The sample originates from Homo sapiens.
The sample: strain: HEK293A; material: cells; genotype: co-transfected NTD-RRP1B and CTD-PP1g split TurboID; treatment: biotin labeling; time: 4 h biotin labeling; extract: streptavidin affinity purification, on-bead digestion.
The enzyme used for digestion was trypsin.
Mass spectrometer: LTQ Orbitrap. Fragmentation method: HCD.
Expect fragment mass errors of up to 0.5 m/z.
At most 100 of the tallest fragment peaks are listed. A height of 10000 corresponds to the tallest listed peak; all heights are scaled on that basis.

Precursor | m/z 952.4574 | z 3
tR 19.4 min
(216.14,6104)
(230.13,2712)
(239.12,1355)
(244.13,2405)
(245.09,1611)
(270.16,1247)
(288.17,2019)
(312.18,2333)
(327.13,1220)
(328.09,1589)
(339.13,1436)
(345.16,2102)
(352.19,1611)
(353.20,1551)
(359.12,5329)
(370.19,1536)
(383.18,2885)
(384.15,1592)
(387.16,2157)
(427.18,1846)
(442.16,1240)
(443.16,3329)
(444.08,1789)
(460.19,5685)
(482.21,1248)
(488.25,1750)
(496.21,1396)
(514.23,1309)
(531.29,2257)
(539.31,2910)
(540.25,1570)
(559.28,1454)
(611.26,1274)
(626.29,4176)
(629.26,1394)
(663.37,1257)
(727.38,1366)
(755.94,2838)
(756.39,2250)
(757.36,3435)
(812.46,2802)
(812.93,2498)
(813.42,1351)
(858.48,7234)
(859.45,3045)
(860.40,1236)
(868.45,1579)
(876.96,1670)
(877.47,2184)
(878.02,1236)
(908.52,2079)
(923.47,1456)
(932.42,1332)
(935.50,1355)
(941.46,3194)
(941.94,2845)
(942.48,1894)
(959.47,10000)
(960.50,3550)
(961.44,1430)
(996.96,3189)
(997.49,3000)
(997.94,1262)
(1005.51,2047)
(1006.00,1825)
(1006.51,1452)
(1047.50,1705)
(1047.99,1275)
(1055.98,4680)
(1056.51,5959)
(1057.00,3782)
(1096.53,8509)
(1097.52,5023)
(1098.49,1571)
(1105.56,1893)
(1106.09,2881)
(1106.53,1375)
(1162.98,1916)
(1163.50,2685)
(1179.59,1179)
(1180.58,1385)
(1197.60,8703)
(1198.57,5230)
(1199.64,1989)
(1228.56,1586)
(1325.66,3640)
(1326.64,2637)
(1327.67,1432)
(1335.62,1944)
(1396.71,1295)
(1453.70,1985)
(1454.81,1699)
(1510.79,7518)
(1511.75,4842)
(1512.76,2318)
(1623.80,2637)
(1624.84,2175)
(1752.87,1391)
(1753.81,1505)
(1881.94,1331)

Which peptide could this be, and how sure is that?
1. SVTNEDVTQEELGGAKTHTTMSGVAHR	99%

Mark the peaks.
312.18 is y2, 383.18 is y3, 482.21 is y4, 539.31 is y5, 626.29 is y6, 757.36 is y7, 858.48 is y8, 959.47 is y9, 1096.53 is y10, 1197.60 is y11, 1325.66 is y12, 663.37 is y12(2+), 1396.71 is y13, 1453.70 is y14, 1510.79 is y15, 755.94 is y15(2+), 1623.80 is y16, 812.46 is y16(2+), 1752.87 is y17, 876.96 is y17(2+), 1881.94 is y18, 941.46 is y18(2+), 1005.51 is y19(2+), 1056.51 is y20(2+), 1105.56 is y21(2+), 1162.98 is y22(2+), 1335.62 is y25(2+), 288.17 is b3, 531.29 is b5, 1179.59 is y11-H2O, 1180.58 is y11-NH3, 514.23 is b5-NH3, 629.26 is b6-NH3, 270.16 is b3-H2O or y5(2+), 727.38 is y14(2+) or b7-H2O, 859.45 is y8 iso1, 960.50 is y9 iso1, 1097.52 is y10 iso1, 1198.57 is y11 iso1, 1326.64 is y12 iso1, 1454.81 is y14 iso1, 1511.75 is y15 iso1, 1624.84 is y16 iso1, 1753.81 is y17 iso1